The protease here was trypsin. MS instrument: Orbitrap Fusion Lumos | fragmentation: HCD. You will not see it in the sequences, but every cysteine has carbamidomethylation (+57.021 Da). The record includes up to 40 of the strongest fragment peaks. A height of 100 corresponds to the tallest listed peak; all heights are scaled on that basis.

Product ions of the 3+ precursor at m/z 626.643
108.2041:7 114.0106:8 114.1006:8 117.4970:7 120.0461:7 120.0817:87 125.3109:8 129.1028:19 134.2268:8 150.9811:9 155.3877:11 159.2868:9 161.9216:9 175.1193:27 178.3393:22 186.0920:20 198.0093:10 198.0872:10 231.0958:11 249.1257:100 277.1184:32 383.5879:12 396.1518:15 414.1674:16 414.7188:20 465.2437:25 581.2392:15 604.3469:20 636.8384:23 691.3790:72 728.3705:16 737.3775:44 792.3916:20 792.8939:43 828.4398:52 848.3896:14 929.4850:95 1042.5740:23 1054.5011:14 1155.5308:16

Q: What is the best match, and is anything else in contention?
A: FEQSNTEITHSGTATVR [secure]

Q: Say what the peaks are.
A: {"249.1257": "a2", "929.4850": "y9", "120.0817": "Imm-F", "691.3790": "y7", "828.4398": "y8", "737.3775": "y14++", "792.8939": "y15-NH3++", "277.1184": "b2", "175.1193": "y1", "465.2437": "y9++", "636.8384": "y12++", "1042.5740": "y10", "414.7188": "y8++", "604.3469": "y6", "792.3916": "y15-H2O++", "728.3705": "y14-H2O++"}

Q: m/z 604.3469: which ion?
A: m/z 604.3469, ion y6, the last 6 residues (GTATVR), charge 1+.

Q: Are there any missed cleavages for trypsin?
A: No missed cleavages.

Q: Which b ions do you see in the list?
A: b2.

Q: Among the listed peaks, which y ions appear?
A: y1, y6, y7, y8, y9, y10, y12 and y14.